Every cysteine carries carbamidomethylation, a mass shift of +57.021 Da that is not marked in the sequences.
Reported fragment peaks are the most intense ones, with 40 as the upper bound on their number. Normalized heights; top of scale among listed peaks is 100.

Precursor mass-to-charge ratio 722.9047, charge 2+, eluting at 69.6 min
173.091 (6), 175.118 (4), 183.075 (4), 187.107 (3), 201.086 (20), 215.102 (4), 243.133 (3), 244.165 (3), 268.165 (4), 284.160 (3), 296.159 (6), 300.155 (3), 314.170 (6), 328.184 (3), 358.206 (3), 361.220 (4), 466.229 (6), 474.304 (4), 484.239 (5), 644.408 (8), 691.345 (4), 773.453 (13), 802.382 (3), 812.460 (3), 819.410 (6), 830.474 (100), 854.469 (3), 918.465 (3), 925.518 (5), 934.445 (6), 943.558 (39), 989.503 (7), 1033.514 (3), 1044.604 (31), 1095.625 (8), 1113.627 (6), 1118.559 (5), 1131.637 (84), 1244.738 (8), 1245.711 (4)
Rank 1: EAISTIGEK[+42.0106]LSVR
ID confidence: probable, 90%
PTMs: acetylation on K9; Chemical formula: C62H109N17O22; Calculated mass: 1443.7933 Da; Protein: Elongation factor Ts (tsf, P64054); Residues: 128-140; Organism: Staphylococcus aureus; Neutral mass: 1443.795 Da; Stretches of unproven order: E1-A2, S11-V12
Explained peaks: y_1+ +R 175.118, y_3+ +SV 361.220, y_4+ +L 474.304, y_5+ +K[+42.0106] 644.408, y_6+ +E 773.453, y_7+ +G 830.474, y_8+ +I 943.558, y_9+ +T 1044.604, y_10+ +S 1131.637, b_2+ +EA 201.086, b_3+ +I 314.170, y_7-H2O+ 812.460, y_10-H2O+ 1113.627, b_2-H2O+ 183.075, b_3-H2O+ 296.159, b_5-H2O+ 484.239, a_2+ 173.091, int(SV) 187.107, int(EK[+42.0106]) 300.155

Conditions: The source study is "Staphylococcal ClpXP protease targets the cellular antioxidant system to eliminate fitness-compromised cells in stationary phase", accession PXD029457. The biological source of the sample is Staphylococcus aureus. The digest was prepared with trypsin. The data come from Orbitrap Fusion Lumos.